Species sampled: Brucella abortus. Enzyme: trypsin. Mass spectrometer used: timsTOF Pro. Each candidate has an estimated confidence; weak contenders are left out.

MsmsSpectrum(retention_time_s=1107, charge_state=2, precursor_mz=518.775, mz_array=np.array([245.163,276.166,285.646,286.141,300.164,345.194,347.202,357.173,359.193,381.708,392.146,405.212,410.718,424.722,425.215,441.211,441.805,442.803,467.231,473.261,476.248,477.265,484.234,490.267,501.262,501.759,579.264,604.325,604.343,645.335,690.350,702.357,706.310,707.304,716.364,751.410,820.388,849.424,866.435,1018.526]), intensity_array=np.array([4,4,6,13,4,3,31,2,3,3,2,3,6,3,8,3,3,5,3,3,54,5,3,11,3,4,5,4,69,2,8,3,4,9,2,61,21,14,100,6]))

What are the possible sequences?
GIDFKEATR
Match probability: 0.99

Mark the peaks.
276.166 y2, 286.141 b3, 347.202 y3, 405.212 int(FKE), 424.722 y7-H2O++, 425.215 y7-NH3++, 476.248 y4, 490.267 y8++, 604.343 y5, 690.350 b6, 751.410 y6, 849.424 y7-NH3, 866.435 y7

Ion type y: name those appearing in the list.
y2, y3, y4, y5, y6, y7 and y8.